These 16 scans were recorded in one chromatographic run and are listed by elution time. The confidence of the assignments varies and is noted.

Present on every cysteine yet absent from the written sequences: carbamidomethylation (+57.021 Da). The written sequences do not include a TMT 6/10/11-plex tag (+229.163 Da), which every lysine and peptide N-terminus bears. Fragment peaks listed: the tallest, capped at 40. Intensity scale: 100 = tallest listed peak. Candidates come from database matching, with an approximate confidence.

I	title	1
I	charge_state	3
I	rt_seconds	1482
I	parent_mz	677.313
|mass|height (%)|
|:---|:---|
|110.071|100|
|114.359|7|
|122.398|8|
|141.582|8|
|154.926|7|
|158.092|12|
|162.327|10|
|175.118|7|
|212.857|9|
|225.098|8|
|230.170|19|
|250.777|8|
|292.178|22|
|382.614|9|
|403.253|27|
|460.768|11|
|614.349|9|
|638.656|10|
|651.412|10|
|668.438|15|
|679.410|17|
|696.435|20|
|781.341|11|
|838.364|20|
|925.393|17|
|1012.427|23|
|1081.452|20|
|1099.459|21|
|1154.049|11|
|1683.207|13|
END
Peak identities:
ion	m/z
imm(H)	110.071
y(1)-NH3	158.092
y(1)	175.118
int(HS)	225.098
cleaved tag	230.170
b(4)-H3PO4²⁺	292.178
b(7)-H3PO4²⁺	460.768
b(5)-H3PO4	696.435
y(9)	781.341
y(10)	838.364
y(11)	925.393
y(12)	1012.427
y(13)-H2O	1081.452
y(13)	1099.459
Candidate peptides:
1) RGAS[Phospho]LHSSSGGGSSGSSSR, 90%

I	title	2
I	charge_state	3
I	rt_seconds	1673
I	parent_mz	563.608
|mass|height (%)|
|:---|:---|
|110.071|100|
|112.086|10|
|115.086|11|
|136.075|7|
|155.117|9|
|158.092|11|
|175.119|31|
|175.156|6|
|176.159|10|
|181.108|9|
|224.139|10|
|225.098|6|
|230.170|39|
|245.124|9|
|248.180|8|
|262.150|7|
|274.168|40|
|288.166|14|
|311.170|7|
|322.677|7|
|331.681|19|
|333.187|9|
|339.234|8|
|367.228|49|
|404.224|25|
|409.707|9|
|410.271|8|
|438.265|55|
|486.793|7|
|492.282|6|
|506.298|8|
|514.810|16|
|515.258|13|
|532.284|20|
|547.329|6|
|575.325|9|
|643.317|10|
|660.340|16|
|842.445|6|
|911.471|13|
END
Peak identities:
ion	m/z
imm(H)	110.071
imm(R-NH3)	112.086
y(1)-NH3	158.092
y(1)	175.119
int(HS)	225.098
cleaved tag	230.170
y(2)-NH3	245.124
y(2)	262.150
b(3)²⁺	288.166
b(4)-H2O²⁺	322.677
b(4)²⁺	331.681
y(3)	333.187
a(1)	339.234
b(1)	367.228
y(4)	404.224
b(6)-H3PO4²⁺	409.707
a(2)	410.271
b(2)	438.265
y(5)-NH3	515.258
y(5)	532.284
a(3)	547.329
b(3)	575.325
y(6)-NH3	643.317
y(6)	660.340
y(8)-H3PO4	842.445
Candidate peptides:
1) HAHSSS[Phospho]LQQAASR, 60%
2) HAHSS[Phospho]SLQQAASR, 20%
3) HAHS[Phospho]SSLQQAASR, 15%
The doubt is over which residue is modified.

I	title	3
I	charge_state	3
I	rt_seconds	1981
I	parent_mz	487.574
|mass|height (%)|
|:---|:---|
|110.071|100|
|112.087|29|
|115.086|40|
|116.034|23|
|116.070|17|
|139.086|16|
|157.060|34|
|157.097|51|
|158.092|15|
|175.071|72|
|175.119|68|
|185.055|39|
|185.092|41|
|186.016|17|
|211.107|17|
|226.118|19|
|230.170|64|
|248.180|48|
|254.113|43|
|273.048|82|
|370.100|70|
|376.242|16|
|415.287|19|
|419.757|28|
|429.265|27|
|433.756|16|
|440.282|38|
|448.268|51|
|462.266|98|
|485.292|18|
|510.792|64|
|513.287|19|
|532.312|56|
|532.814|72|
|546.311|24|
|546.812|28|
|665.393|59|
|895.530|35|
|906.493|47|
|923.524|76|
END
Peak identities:
ion	m/z
imm(R-NH3)	112.087
y(2)-H3PO4	175.071
int(GPA)	226.118
cleaved tag	230.170
y(2)	273.048
y(3)	370.100
b(6)²⁺	433.756
b(2)-NH3	440.282
b(7)²⁺	462.266
b(8)²⁺	510.792
b(9)²⁺	546.311
b(9)²⁺ M+1	546.812
b(4)-NH3	665.393
a(7)	895.530
b(7)-NH3	906.493
b(7)	923.524
Candidate peptides:
1) ARPQPSGPAPS[Phospho]S, 70%
2) ARPQPSGPAPSS[Phospho], 20%
The doubt is over which residue is modified.

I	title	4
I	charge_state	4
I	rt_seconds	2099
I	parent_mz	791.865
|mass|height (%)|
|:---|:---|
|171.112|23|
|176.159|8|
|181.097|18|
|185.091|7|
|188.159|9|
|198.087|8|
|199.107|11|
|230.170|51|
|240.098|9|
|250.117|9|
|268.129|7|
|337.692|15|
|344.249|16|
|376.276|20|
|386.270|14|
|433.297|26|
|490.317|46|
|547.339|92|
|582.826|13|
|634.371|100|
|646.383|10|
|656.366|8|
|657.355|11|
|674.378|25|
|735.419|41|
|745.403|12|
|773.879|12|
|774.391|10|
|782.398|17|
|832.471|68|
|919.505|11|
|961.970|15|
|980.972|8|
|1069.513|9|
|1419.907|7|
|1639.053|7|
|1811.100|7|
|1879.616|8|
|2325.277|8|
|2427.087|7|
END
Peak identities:
ion	m/z
int(PT-CO)	171.112
int(PT-H2O)	181.097
int(SP)	185.091
int(PT)	199.107
cleaved tag	230.170
b(4)²⁺	337.692
y(1)	376.276
b(1)	386.270
y(2)	433.297
y(3)	490.317
y(4)	547.339
b(9)-H3PO4²⁺	582.826
y(5)	634.371
a(4)	646.383
b(4)-H2O	656.366
b(4)-NH3	657.355
b(4)	674.378
y(6)	735.419
y(7)	832.471
y(8)	919.505
Candidate peptides:
1) RSSNPPARS[Phospho]QSS[Phospho]DTEQQSPTSGGGK, 45%
2) RSSNPPARS[Phospho]QS[Phospho]SDTEQQSPTSGGGK, 35%
3) RSSNPPARS[Phospho]QSSDT[Phospho]EQQSPTSGGGK, 10%
The doubt is over which residue is modified.

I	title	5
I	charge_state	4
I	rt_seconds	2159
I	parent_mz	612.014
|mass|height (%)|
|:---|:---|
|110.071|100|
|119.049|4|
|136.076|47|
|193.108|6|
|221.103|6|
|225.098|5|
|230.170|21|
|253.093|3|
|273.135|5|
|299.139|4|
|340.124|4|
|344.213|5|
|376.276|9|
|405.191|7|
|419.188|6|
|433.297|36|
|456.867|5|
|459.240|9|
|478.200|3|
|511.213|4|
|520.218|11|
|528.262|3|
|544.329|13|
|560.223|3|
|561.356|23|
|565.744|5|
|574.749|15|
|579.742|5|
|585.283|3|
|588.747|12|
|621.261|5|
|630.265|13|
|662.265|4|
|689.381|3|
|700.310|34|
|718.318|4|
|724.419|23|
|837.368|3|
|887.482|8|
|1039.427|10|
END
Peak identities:
ion	m/z
imm(H)	110.071
imm(Y)	136.076
int(HS)	225.098
cleaved tag	230.170
int(DH)	253.093
int(DHS)	340.124
b(1)	344.213
y(1)	376.276
b(6)-H3PO4²⁺	419.188
y(2)	433.297
b(2)	459.240
b(8)-H3PO4²⁺	520.218
b(3)-H3PO4	528.262
y(3)-NH3	544.329
y(3)	561.356
b(4)-H3PO4	585.283
b(9)-H3PO4²⁺	588.747
b(10)-H3PO4²⁺	662.265
b(5)-H3PO4	700.310
y(4)	724.419
b(6)-H3PO4	837.368
y(5)	887.482
b(8)-H3PO4	1039.427
Candidate peptides:
1) NDS[Phospho]GDHSDHM[Oxidation]HYYQGK, 98%

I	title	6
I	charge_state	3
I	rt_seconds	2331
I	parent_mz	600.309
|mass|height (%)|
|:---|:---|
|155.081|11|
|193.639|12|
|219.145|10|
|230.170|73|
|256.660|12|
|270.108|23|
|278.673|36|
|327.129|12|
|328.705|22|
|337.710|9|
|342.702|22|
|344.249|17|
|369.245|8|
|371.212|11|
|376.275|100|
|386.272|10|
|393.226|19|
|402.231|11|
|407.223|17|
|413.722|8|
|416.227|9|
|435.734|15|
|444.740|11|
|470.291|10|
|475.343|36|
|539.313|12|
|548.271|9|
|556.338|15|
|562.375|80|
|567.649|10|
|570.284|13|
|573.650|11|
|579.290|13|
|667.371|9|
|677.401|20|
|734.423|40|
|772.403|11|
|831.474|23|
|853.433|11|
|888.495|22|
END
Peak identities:
ion	m/z
int(GP)	155.081
b(1)²⁺	193.639
cleaved tag	230.170
int(PGD)	270.108
b(3)-H3PO4²⁺	278.673
int(GPGD)	327.129
b(4)-H3PO4²⁺	342.702
y(1)	376.275
b(1)	386.272
b(5)-H3PO4²⁺	407.223
b(6)-H3PO4²⁺	435.734
b(2)-NH3	470.291
y(2)	475.343
b(3)-H3PO4	556.338
y(3)	562.375
prec-H3PO4³⁺	567.649
b(9)-H3PO4²⁺	570.284
y(4)	677.401
y(5)	734.423
y(6)	831.474
y(7)	888.495
Candidate peptides:
1) RTS[Phospho]QEGPGDSVK, 95%

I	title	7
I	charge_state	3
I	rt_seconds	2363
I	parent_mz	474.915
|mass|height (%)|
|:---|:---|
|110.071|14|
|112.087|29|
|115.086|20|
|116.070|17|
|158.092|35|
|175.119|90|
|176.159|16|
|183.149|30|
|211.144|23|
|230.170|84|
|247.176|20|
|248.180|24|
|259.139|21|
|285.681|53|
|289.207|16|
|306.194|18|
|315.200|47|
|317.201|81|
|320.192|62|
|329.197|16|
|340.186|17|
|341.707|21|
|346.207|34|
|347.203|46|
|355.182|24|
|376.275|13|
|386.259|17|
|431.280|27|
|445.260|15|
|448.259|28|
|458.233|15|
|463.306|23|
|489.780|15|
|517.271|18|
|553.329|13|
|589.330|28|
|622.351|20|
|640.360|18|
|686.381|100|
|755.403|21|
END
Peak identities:
ion	m/z
imm(R-NH3)	112.087
y(1)-NH3	158.092
y(1)	175.119
int(PL-CO)	183.149
int(PL)	211.144
cleaved tag	230.170
y(2)-NH3	259.139
b(3)²⁺	285.681
a(1)	289.207
b(1)	317.201
b(4)-H3PO4²⁺	320.192
int(PLE)	340.186
y(3)	347.203
a(2)	386.259
y(4)-H2O	458.233
b(7)-H3PO4²⁺	489.780
b(3)-NH3	553.329
y(5)	589.330
y(6)	686.381
y(7)-H3PO4	755.403
Candidate peptides:
1) SPRS[Phospho]PLEATR, 99%

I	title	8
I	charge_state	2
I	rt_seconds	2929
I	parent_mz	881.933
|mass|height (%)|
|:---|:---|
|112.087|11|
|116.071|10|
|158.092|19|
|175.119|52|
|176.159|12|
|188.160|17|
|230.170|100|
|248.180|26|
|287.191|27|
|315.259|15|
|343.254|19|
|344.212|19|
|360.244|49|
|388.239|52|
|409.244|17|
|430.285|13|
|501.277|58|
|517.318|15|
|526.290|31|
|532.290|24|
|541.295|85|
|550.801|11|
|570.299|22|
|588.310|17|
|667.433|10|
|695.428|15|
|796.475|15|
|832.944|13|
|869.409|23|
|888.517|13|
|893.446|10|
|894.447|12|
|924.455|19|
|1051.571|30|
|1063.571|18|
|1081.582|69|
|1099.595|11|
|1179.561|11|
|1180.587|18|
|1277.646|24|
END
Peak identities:
ion	m/z
imm(R-NH3)	112.087
y(1)-NH3	158.092
y(1)	175.119
cleaved tag	230.170
b(1)	287.191
a(2)	360.244
b(2)	388.239
int(TPPL)	409.244
y(4)	501.277
y(5)-H3PO4	570.299
a(5)	667.433
b(5)	695.428
b(6)	796.475
prec-H3PO4²⁺	832.944
y(8)-H3PO4	869.409
y(11)-H3PO4	1180.587
y(12)-H3PO4	1277.646
Candidate peptides:
1) GTPPLTPSDS[Phospho]PQTR, 65%
2) GTPPLTPS[Phospho]DSPQTR, 35%
The doubt is over which residue is modified.

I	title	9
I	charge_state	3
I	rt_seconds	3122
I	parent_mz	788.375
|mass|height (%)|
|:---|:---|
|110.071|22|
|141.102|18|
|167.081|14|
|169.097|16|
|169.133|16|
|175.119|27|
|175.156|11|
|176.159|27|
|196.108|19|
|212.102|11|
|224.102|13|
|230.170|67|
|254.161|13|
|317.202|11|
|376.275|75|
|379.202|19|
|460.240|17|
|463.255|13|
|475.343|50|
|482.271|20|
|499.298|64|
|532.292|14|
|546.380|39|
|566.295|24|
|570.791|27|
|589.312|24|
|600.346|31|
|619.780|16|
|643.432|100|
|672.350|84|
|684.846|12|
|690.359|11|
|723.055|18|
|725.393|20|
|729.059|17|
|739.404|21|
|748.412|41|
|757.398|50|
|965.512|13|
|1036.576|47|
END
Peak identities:
ion	m/z
imm(H)	110.071
y(1)	175.119
int(PGG)	212.102
cleaved tag	230.170
b(1)	317.202
b(8)-H3PO4²⁺	463.255
y(5)-NH3	482.271
y(5)	499.298
b(4)	532.292
b(5)	589.312
b(6)-H3PO4	672.350
y(7)	725.393
y(14)-H3PO4²⁺	748.412
y(10)	1036.576
Candidate peptides:
1) SSGAGT[Phospho]PRHS[Phospho]PTLPEPGGLR, 90%

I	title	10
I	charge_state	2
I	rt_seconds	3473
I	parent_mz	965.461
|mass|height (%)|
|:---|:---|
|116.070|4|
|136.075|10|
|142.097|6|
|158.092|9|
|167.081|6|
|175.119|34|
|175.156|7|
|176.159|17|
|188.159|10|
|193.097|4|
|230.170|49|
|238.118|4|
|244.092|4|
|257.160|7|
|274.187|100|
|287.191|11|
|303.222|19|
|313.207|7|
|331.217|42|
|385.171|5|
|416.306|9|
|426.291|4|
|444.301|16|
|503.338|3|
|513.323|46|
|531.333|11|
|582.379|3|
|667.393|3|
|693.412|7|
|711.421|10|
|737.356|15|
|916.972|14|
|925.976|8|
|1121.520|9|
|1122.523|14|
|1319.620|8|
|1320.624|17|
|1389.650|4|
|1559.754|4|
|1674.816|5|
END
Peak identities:
ion	m/z
imm(Y)	136.075
y(1)-NH3	158.092
y(1)	175.119
cleaved tag	230.170
int(QD)	244.092
y(2)-NH3	257.160
y(2)	274.187
a(1)	303.222
b(1)	331.217
int(PSAE)	385.171
a(2)	416.306
b(2)-H2O	426.291
b(2)	444.301
a(3)	503.338
b(3)-H2O	513.323
b(3)	531.333
b(5)-H3PO4	711.421
y(6)	737.356
y(10)	1121.520
Candidate peptides:
1) TLSPT[Phospho]PSAEGYQDVR, 65%
2) TLS[Phospho]PTPSAEGYQDVR, 30%
The doubt is over which residue is modified.

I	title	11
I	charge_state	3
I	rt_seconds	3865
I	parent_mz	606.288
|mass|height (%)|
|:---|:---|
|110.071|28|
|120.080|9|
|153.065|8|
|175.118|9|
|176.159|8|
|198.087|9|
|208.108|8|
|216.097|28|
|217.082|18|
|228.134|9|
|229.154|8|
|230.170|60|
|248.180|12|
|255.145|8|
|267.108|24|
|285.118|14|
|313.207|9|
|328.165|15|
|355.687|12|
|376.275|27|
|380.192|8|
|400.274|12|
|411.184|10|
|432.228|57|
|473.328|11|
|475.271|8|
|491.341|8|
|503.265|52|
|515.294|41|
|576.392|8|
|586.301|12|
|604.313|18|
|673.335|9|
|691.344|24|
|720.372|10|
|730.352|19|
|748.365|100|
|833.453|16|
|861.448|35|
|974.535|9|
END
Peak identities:
ion	m/z
y(2)-H2O	216.097
y(2)-NH3	217.082
int(LN)	228.134
cleaved tag	230.170
b(2)	432.228
a(3)	475.271
b(3)	503.265
b(4)-H2O	586.301
b(4)	604.313
b(5)-H2O	673.335
b(5)	691.344
a(6)	720.372
b(6)-H2O	730.352
b(6)	748.365
a(7)	833.453
b(7)	861.448
b(8)	974.535
Candidate peptides:
1) SDATSGILNS[Phospho]TNIQS, 60%
2) SDATSGILNST[Phospho]NIQS, 35%
The doubt is over which residue is modified.

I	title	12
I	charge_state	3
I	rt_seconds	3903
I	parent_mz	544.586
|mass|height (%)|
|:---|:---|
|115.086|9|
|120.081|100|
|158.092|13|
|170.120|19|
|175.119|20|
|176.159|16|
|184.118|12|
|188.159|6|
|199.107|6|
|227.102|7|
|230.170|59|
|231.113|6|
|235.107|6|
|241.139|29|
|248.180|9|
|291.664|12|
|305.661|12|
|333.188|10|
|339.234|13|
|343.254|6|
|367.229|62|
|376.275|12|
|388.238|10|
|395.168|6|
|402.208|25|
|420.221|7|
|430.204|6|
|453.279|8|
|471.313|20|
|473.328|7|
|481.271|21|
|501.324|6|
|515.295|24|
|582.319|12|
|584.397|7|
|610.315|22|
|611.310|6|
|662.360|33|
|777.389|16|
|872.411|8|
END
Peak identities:
ion	m/z
imm(F)	120.081
y(1)-NH3	158.092
y(1)	175.119
b(1)²⁺	184.118
cleaved tag	230.170
b(2)²⁺	241.139
b(3)²⁺	305.661
y(3)	333.188
a(1)	339.234
b(1)	367.229
y(4)-H3PO4	402.208
a(2)	453.279
b(2)	481.271
y(5)-H3PO4	515.295
a(3)	582.319
b(3)	610.315
y(6)-H3PO4	662.360
y(7)-H3PO4	777.389
b(5)	872.411
Candidate peptides:
1) HNEFDFIS[Phospho]GTR, 98%

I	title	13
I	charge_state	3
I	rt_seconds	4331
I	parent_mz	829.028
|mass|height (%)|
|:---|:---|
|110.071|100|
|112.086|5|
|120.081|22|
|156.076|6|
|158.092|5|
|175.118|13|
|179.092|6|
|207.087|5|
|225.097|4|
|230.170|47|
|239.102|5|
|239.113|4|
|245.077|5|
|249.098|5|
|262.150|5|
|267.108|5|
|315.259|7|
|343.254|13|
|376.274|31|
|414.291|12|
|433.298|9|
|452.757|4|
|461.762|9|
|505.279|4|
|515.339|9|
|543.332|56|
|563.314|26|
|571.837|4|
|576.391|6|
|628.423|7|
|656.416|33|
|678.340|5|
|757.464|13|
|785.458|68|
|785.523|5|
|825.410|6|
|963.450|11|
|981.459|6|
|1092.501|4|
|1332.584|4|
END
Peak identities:
ion	m/z
imm(H)	110.071
imm(R-NH3)	112.086
imm(F)	120.081
y(1)-NH3	158.092
y(1)	175.118
int(HS-H2O)	207.087
int(HS)	225.097
cleaved tag	230.170
int(EH-CO)	239.113
int(EH-H2O)	249.098
y(2)	262.150
int(EH)	267.108
a(1)	315.259
b(1)	343.254
b(2)	414.291
b(6)-H2O²⁺	452.757
b(6)²⁺	461.762
b(7)²⁺	505.279
a(3)	515.339
b(3)	543.332
y(5)	563.314
a(4)	628.423
b(4)	656.416
y(6)	678.340
a(5)	757.464
b(5)	785.458
y(7)	825.410
y(9)-H3PO4	981.459
Candidate peptides:
1) LAEIEHSS[Phospho]TESS[Phospho]FDSTLSR, 25%
2) LAEIEHSST[Phospho]ESS[Phospho]FDSTLSR, 20%
3) LAEIEHSS[Phospho]TES[Phospho]SFDSTLSR, 20%
4) LAEIEHSST[Phospho]ES[Phospho]SFDSTLSR, 15%
The doubt is over which residue is modified.

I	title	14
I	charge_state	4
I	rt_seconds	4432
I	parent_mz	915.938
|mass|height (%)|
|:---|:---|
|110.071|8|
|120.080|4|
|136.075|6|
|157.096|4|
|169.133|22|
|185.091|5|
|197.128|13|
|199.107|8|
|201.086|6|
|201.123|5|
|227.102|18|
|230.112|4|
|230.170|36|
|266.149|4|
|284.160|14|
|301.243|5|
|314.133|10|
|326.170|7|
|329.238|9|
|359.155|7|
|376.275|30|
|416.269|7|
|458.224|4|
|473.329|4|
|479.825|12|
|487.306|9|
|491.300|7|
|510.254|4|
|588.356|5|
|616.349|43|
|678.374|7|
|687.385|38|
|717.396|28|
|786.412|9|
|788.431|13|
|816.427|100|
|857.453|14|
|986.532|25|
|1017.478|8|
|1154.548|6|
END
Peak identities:
ion	m/z
imm(H)	110.071
int(SP-CO)	157.096
int(PV-CO)	169.133
int(SP)	185.091
int(PV)	197.128
int(PE-CO)	199.107
int(AE)	201.086
int(VT)	201.123
int(PE)	227.102
int(TQ)	230.112
cleaved tag	230.170
int(PVS-H2O)	266.149
int(PVS)	284.160
a(1)	301.243
int(SPE)	314.133
int(PEV)	326.170
b(1)	329.238
int(TQE)	359.155
y(1)	376.275
b(2)	416.269
int(EVTQ)	458.224
b(3)	487.306
y(2)	491.300
int(PVSPE)	510.254
a(4)	588.356
b(4)	616.349
b(5)	687.385
y(4)	717.396
y(5)-H3PO4	786.412
a(6)	788.431
b(6)	816.427
y(6)-H3PO4	857.453
b(8)	986.532
y(7)-H3PO4	1017.478
y(8)-H3PO4	1154.548
Candidate peptides:
1) VSAEAEVAPVSPEVTQEVVEEHCAS[Phospho]PEDK, 99%

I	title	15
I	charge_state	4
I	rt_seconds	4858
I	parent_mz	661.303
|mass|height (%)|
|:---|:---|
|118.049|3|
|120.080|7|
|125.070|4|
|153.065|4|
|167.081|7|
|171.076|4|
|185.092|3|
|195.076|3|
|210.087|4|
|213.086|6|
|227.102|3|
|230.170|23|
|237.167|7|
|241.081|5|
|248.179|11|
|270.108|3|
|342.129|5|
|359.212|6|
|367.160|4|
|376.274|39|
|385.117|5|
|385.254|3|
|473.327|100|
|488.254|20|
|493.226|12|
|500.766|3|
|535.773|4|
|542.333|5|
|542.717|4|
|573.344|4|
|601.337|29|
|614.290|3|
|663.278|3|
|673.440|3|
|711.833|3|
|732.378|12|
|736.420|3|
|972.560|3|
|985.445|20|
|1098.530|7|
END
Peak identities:
ion	m/z
cleaved tag	230.170
y(2)²⁺	237.167
b(1)	359.212
y(1)	376.274
y(2)	473.327
b(2)	488.254
a(3)	573.344
b(3)	601.337
y(4)	673.440
b(4)	732.378
y(8)-NH3	972.560
Candidate peptides:
1) EELMS[Phospho]S[Phospho]DLEETAGSTSIPK, 50%
2) EELMSS[Phospho]DLEET[Phospho]AGSTSIPK, 5%
3) EELMSS[Phospho]DLEETAGS[Phospho]TSIPK, 5%
4) EELMS[Phospho]SDLEET[Phospho]AGSTSIPK, 5%
The doubt is over which residue is modified.

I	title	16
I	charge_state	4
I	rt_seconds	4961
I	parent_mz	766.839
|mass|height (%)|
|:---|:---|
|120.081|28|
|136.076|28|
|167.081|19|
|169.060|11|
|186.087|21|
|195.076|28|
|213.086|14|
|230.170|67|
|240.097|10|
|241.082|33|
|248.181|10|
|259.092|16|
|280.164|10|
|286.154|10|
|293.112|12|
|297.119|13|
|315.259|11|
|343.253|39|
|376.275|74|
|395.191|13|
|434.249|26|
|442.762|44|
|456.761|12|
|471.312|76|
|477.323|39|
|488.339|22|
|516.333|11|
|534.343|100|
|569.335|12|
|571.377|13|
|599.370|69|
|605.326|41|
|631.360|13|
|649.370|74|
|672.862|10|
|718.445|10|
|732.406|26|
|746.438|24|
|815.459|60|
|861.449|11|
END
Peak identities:
ion	m/z
imm(F)	120.081
imm(Y)	136.076
int(GQ)	186.087
cleaved tag	230.170
int(EE-H2O)	241.082
int(EE)	259.092
int(YE)	293.112
a(1)	315.259
b(1)	343.253
y(1)	376.275
b(2)	471.312
y(2)	477.323
y(3)-H2O	516.333
y(3)	534.343
a(3)	571.377
b(3)	599.370
y(4)-NH3	631.360
a(4)	718.445
b(4)	746.438
b(5)-H3PO4	815.459
Candidate peptides:
1) LQQFS[Phospho]PLS[Phospho]DYEGQEEEM[Oxidation]NGTK, 65%
2) LQQFS[Phospho]PLSDY[Phospho]EGQEEEM[Oxidation]NGTK, 25%
The doubt is over which residue is modified.

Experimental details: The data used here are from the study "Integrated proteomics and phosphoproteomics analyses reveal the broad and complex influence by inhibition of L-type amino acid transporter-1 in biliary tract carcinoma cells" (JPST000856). The biological source of the sample is Homo sapiens. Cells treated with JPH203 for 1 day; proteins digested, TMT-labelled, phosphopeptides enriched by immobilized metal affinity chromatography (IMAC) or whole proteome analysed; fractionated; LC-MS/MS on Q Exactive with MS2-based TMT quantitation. Conditions of this sample: strain: KKU-100; material: biliary tract cancer cells; extract: IMAC phosphopeptide enrichment. The protein sample was treated with trypsin for digestion. For these measurements the instrument was Q Exactive.